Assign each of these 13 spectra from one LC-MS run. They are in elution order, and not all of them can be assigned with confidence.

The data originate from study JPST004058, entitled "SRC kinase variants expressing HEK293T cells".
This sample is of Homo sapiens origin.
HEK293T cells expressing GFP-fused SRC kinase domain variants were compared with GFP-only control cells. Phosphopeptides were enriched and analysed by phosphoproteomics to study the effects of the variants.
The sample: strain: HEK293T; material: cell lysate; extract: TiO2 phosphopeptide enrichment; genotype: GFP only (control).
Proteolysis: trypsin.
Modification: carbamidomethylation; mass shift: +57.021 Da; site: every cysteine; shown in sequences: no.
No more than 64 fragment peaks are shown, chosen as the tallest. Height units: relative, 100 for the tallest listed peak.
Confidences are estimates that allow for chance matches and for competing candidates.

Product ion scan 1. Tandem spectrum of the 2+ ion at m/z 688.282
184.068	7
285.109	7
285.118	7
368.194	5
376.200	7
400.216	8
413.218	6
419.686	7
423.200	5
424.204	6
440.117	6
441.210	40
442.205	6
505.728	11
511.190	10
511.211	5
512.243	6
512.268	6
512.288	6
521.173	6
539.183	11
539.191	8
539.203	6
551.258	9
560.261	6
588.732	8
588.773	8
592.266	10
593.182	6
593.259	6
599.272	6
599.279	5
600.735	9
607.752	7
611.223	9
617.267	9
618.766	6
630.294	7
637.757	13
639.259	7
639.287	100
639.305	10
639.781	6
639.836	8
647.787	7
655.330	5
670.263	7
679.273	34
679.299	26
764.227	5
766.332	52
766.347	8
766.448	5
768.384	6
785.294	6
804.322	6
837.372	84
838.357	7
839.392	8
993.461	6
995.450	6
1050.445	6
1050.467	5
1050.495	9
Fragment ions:
m/z 285.118: b4-H3PO4
m/z 376.200: y3
m/z 440.117: b5
m/z 441.210: b6-H3PO4
m/z 511.190: a6
m/z 512.243: b7-H3PO4
m/z 521.173: b6-H2O
m/z 539.183: b6
m/z 560.261: y12-H3PO4^2
m/z 588.773: y13-H3PO4^2
m/z 592.266: y5
m/z 599.279: b8-H3PO4
m/z 600.735: y12-NH3^2
m/z 637.757: y13^2
m/z 639.287: parent-H3PO4^2
m/z 679.273: parent-H2O^2
m/z 679.299: y6
m/z 766.332: y7
m/z 837.372: y8
m/z 993.461: y10
m/z 1050.495: y11
Putative peptide: TGS[+79.9663]GGVASSSESNR (confidence 0.75); or T[+79.9663]GSGGVASSSESNR (confidence 0.25)
Too few site-determining ions to place the modification firmly.
Species: Homo sapiens
Measured neutral mass: 1374.549 Da

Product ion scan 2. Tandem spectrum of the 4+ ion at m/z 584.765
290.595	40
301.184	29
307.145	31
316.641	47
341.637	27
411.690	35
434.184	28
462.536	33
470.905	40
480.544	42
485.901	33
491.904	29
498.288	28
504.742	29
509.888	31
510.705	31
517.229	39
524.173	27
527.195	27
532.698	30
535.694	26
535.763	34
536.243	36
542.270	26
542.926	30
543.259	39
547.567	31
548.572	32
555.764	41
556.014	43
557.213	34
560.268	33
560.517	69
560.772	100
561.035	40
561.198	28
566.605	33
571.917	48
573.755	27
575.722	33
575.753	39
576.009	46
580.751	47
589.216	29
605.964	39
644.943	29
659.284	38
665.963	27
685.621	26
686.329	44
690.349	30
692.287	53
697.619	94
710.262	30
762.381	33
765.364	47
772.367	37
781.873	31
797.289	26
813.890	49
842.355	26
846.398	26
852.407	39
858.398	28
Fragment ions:
m/z 470.905: y13^3
m/z 542.926: y15^3
m/z 543.259: b5
m/z 560.268: parent-H3PO4^4
m/z 560.517: parent-H3PO4^4 iso1
m/z 560.772: parent-H3PO4^4 iso2
m/z 659.284: b18^3
m/z 697.619: b19^3
m/z 710.262: b6
m/z 765.364: y7
m/z 797.289: b7
m/z 813.890: y15^2
m/z 852.407: y8
Putative peptide: RGSQNS[+79.9663]SEHRPPASSTSEDVK (confidence 0.55); or RGS[+79.9663]QNSSEHRPPASSTSEDVK (confidence 0.35)
Too few site-determining ions to place the modification firmly.
Species: Homo sapiens
Measured neutral mass: 2335.031 Da

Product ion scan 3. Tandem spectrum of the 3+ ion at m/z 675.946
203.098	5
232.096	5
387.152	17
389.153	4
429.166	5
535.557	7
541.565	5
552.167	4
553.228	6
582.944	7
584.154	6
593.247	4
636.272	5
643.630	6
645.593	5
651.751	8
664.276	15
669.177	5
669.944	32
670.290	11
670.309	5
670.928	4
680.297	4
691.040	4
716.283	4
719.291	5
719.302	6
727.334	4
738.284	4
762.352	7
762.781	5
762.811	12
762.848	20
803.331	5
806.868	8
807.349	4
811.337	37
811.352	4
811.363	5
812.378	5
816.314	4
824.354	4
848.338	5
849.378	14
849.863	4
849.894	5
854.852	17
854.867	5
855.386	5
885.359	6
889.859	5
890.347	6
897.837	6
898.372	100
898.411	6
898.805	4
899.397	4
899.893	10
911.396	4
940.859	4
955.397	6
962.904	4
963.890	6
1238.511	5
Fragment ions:
m/z 387.152: b4-H2O
m/z 669.944: parent-H2O^3
m/z 670.309: y12-H3PO4^2
m/z 719.291: y12^2
m/z 762.352: y14-H3PO4^2
m/z 762.811: y13^2
m/z 811.337: y14^2
m/z 849.378: y16-H3PO4^2
m/z 854.852: y15^2
m/z 885.359: y7
m/z 889.859: y16-NH3^2
m/z 898.372: y16^2
m/z 962.904: y17^2
Putative peptide: TESSPSEASQHSMQS[+79.9663]PQK (confidence 0.85)
Share of listed intensity explained: 47%
Species: Homo sapiens
Measured neutral mass: 2024.816 Da

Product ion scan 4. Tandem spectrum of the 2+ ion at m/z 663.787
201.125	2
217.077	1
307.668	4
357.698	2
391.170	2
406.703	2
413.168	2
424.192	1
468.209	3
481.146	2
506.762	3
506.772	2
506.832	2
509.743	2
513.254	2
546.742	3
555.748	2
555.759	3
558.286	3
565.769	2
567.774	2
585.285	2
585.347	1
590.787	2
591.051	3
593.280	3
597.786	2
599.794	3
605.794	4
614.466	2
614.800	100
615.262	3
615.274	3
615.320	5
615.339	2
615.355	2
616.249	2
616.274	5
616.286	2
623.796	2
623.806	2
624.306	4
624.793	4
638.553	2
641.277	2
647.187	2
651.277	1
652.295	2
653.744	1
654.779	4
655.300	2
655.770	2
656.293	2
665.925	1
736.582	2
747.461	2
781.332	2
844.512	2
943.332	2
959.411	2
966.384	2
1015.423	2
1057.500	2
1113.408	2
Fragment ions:
m/z 307.668: y5^2
m/z 391.170: y6^2
m/z 406.703: y7-H3PO4^2
m/z 506.762: y9-H3PO4^2
m/z 546.742: y9-H2O^2
m/z 555.748: y9^2
m/z 614.800: parent-H3PO4^2
m/z 615.262: b6-H3PO4
m/z 654.779: parent-H2O^2
m/z 781.332: y6
m/z 966.384: b8
Putative peptide: SESLES[+79.9663]PRGER (confidence 0.99)
Share of listed intensity explained: 52%
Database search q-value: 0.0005
Species: Homo sapiens
Measured neutral mass: 1325.559 Da

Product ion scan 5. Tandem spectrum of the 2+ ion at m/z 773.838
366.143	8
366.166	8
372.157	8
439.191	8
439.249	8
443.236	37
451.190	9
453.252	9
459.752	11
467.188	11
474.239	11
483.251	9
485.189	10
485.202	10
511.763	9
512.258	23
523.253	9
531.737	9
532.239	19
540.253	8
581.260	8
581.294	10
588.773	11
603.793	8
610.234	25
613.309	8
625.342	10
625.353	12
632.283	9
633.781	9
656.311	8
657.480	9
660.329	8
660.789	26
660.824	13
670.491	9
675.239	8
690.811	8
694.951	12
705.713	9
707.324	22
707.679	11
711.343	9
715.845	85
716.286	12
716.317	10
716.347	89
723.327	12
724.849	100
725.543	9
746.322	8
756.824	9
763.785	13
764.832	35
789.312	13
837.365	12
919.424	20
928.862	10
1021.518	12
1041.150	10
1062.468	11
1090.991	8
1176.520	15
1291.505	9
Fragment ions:
m/z 443.236: y5
m/z 467.188: b6-H2O
m/z 485.202: b6
m/z 512.258: y6-H3PO4
m/z 531.737: y10^2
m/z 588.773: y12^2
m/z 610.234: y6
m/z 625.342: y7-H3PO4
m/z 632.283: y13^2
m/z 660.329: y15-H3PO4^2
m/z 660.789: y14^2
m/z 723.327: y7
m/z 724.849: parent-H3PO4^2
m/z 764.832: parent-H2O^2
m/z 837.365: y8
m/z 919.424: b10-H2O
m/z 1021.518: y11-H3PO4
m/z 1062.468: y10
m/z 1176.520: y12
Putative peptide: EPGSGGPQNLS[+79.9663]GPGGR (confidence 0.99)
Share of listed intensity explained: 40%
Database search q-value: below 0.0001
Species: Homo sapiens
Measured neutral mass: 1545.661 Da

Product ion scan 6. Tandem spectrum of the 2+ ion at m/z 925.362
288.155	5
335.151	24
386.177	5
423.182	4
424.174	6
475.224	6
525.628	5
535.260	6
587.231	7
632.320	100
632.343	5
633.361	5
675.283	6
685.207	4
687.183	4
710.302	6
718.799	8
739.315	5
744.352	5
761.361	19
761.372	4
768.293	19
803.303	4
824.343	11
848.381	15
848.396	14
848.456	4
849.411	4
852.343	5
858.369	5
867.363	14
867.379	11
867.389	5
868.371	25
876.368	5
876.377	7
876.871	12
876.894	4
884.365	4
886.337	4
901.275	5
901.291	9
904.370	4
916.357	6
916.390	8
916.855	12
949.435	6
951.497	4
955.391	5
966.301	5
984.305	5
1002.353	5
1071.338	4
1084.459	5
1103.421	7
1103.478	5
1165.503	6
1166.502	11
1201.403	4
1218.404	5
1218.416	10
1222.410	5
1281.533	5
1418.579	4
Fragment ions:
m/z 288.155: a3
m/z 335.151: y2
m/z 475.224: y8^2
m/z 535.260: y4
m/z 587.231: b6-H3PO4
m/z 632.320: y5
m/z 675.283: y12-H3PO4^2
m/z 685.207: b6
m/z 718.799: y13-H3PO4^2
m/z 761.361: y6
m/z 803.303: b8-H3PO4
m/z 824.343: y14^2
m/z 848.396: y7
m/z 876.377: parent-H3PO4^2
m/z 876.871: parent-H3PO4^2 iso1
m/z 901.275: b8
m/z 904.370: b9-H3PO4
m/z 916.357: parent-H2O^2
m/z 916.855: parent-NH3^2
m/z 949.435: y8
m/z 984.305: b9-H2O
m/z 1071.338: b10-H2O
m/z 1165.503: y10
m/z 1218.404: b11
Putative peptide: DSISS[+79.9663]DSETSEPLSCR (confidence 0.80); or DSIS[+79.9663]SDSETSEPLSCR (confidence 0.20)
Too few site-determining ions to place the modification firmly.
Species: Homo sapiens
Measured neutral mass: 1848.709 Da

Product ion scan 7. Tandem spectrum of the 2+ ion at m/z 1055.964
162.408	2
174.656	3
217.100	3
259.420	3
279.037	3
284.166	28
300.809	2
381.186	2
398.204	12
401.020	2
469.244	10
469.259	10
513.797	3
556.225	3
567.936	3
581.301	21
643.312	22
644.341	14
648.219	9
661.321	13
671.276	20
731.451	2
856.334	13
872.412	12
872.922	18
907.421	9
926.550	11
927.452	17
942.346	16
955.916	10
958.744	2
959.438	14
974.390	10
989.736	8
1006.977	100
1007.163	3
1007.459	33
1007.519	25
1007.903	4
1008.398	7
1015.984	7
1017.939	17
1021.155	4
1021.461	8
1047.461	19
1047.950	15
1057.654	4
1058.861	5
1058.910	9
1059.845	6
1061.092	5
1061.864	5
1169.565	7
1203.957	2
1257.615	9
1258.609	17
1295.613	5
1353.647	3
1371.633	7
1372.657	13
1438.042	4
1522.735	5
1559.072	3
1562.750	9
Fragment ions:
m/z 284.166: y2
m/z 398.204: b4-H3PO4
m/z 469.259: y5
m/z 643.312: b7-H3PO4
m/z 872.412: y17^2
m/z 907.421: y18-NH3^2
m/z 942.346: b9
m/z 974.390: b19-NH3^2
m/z 1006.977: parent-H3PO4^2
m/z 1047.461: parent-NH3^2
m/z 1169.565: y11
m/z 1353.647: y13-NH3
Putative peptide: S[+79.9663]LSQGSTNSNMLDVQGGAHK (confidence 0.45); or SLS[+79.9663]QGSTNSNMLDVQGGAHK (confidence 0.20); or SLSQGSTNS[+79.9663]NMLDVQGGAHK (confidence 0.15); or SLSQGST[+79.9663]NSNMLDVQGGAHK (confidence 0.05)
Too few site-determining ions to place the modification firmly.
Species: Homo sapiens
Measured neutral mass: 2109.913 Da

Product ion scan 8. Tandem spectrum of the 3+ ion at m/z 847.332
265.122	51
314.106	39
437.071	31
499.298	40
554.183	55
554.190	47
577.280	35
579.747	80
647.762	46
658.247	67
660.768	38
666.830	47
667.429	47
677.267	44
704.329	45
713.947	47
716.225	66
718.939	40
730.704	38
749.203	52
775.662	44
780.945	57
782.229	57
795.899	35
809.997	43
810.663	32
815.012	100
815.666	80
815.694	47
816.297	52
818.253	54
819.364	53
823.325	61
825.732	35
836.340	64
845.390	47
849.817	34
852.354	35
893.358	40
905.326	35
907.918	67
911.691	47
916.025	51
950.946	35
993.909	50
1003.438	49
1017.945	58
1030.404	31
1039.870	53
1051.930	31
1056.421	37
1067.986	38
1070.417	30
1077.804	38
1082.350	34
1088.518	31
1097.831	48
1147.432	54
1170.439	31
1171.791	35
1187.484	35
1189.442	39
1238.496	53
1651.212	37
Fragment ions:
m/z 554.183: b5
m/z 577.280: y5
m/z 677.267: y12^2
m/z 993.909: y17^2
m/z 1039.870: b18^2
m/z 1170.439: y20^2
m/z 1187.484: b10
m/z 1238.496: y11
Putative peptide: SIS[+79.9663]ADSFDQRDPGT[+79.9663]PNDDSDIK (confidence 0.60); or SISADS[+79.9663]FDQRDPGT[+79.9663]PNDDSDIK (confidence 0.10); or S[+79.9663]ISADSFDQRDPGT[+79.9663]PNDDSDIK (confidence 0.05)
Too few site-determining ions to place the modification firmly.
Measured neutral mass: 2538.974 Da

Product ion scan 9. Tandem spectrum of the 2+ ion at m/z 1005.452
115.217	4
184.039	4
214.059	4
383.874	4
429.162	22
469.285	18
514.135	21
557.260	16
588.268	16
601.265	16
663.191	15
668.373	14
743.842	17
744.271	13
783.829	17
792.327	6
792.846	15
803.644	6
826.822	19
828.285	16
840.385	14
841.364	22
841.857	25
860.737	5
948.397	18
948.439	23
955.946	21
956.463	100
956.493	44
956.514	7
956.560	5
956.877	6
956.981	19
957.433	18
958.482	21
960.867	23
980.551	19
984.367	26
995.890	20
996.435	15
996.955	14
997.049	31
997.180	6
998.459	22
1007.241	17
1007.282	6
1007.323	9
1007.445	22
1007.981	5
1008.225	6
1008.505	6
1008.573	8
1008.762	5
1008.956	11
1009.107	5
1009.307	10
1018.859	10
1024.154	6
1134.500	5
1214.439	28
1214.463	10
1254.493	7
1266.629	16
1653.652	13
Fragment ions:
m/z 668.373: b7
m/z 744.271: y5
m/z 783.829: y14-NH3^2
m/z 792.327: y14^2
m/z 841.857: y15^2
m/z 956.463: parent-H3PO4^2
m/z 980.551: b10
m/z 996.435: parent-H2O^2
m/z 996.955: parent-NH3^2
m/z 1214.439: y10
m/z 1266.629: b13
Putative peptide: DLVVPGSKPSGNDS[+79.9663]CELR (confidence 0.90)
Share of listed intensity explained: 27%
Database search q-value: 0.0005
Species: Homo sapiens
Measured neutral mass: 2008.889 Da

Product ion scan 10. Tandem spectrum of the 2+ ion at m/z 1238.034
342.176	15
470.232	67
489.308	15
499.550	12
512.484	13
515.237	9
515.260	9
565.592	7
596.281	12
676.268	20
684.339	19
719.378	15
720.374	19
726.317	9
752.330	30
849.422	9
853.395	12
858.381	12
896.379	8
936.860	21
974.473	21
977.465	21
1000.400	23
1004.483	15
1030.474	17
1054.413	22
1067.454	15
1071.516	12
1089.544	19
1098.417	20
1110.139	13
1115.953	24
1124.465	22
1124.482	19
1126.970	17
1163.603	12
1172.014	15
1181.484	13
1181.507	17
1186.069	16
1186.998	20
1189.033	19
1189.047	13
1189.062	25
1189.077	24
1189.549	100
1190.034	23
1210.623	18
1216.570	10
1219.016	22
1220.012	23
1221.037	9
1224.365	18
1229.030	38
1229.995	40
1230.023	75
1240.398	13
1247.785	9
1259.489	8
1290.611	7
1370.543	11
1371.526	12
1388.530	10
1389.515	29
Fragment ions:
m/z 342.176: b3
m/z 470.232: b4
m/z 596.281: b6-H2O
m/z 719.378: y6
m/z 974.473: b10
m/z 977.465: y8
m/z 1067.454: y19^2
m/z 1115.953: y20-NH3^2
m/z 1124.465: y20^2
m/z 1172.014: y21-H2O^2
m/z 1189.047: parent-H3PO4^2
m/z 1216.570: b12
m/z 1229.030: parent-H2O^2
m/z 1259.489: y10
m/z 1370.543: y11-H2O
m/z 1371.526: y11-NH3
m/z 1388.530: y11
Putative peptide: NINQGSSSSVIES[+79.9663]DEECAEIVK (confidence 0.90)
Share of listed intensity explained: 26%
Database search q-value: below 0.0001
Species: Homo sapiens
Measured neutral mass: 2474.053 Da

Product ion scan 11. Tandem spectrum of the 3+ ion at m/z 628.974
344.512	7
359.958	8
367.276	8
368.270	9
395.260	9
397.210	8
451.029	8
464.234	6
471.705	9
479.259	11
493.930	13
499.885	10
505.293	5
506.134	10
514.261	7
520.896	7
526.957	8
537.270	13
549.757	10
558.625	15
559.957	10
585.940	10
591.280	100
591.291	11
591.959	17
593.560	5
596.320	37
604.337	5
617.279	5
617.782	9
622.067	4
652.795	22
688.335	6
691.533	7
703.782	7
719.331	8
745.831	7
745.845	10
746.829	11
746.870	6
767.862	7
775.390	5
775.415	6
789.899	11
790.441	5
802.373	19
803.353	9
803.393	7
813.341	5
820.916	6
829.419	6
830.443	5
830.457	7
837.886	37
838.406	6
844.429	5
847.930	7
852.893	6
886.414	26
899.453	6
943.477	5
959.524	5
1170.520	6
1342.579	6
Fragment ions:
m/z 395.260: b4
m/z 397.210: PEVA internal
m/z 479.259: b10-H3PO4^2
m/z 591.280: y17^3
m/z 596.320: parent-H3PO4^3
m/z 604.337: y6
m/z 617.279: y11^2
m/z 652.795: y12^2
m/z 745.831: y14^2
m/z 767.862: b15-H2O^2
m/z 802.373: y15^2
m/z 803.393: b16-H2O^2
m/z 820.916: b17-H3PO4^2
m/z 837.886: y16^2
m/z 886.414: y17^2
m/z 899.453: y9-H3PO4
Putative peptide: LPALGEAHVS[+79.9663]PEVATADK (confidence 0.98)
Share of listed intensity explained: 45%
Species: Homo sapiens
Measured neutral mass: 1883.900 Da

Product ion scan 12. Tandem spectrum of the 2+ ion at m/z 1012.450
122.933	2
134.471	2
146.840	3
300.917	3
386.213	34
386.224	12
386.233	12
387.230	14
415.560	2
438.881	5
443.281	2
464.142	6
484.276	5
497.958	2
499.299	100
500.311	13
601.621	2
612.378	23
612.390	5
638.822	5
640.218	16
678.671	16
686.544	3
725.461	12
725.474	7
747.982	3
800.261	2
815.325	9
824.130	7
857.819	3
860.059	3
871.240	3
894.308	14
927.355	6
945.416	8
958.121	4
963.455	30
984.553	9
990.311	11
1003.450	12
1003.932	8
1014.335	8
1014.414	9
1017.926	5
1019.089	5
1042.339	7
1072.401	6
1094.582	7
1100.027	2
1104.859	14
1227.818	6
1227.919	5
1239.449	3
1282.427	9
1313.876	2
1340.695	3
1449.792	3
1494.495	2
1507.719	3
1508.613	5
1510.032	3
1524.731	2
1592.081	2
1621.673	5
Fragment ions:
m/z 386.213: y3
m/z 499.299: y4
m/z 612.378: y5
m/z 725.461: y6
m/z 963.455: parent-H3PO4^2
m/z 1003.932: parent-NH3^2
m/z 1072.401: b10-H3PO4
m/z 1094.582: y9-H2O
m/z 1340.695: y11
Putative peptide: ESGNDT[+79.9663]IDEEELILPNR (confidence 0.70); or ES[+79.9663]GNDTIDEEELILPNR (confidence 0.20)
Too few site-determining ions to place the modification firmly.
Species: Homo sapiens
Measured neutral mass: 2022.885 Da

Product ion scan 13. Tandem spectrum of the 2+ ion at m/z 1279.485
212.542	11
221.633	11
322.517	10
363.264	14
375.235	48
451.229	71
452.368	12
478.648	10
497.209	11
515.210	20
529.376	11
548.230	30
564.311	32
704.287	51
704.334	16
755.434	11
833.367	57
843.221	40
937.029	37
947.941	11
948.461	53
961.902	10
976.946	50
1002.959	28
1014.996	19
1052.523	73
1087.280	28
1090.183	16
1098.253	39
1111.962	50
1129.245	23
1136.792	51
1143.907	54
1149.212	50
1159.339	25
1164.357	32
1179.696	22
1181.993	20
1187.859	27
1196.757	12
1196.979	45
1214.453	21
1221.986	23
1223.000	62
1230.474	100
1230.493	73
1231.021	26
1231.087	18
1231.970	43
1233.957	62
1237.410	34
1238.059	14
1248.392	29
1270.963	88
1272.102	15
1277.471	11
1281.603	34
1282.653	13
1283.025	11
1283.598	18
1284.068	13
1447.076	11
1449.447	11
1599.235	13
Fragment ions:
m/z 375.235: y3
m/z 548.230: b5
m/z 704.287: b7-H3PO4
m/z 1052.523: y9
m/z 1143.907: y19^2
m/z 1230.493: parent-H3PO4^2
m/z 1270.963: parent-NH3^2
Putative peptide: GVDFESS[+79.9663]EDDDDDPFMNTSSLR (confidence 0.30); or GVDFES[+79.9663]SEDDDDDPFMNTSSLR (confidence 0.25)
Too few site-determining ions to place the modification firmly.
Measured neutral mass: 2556.955 Da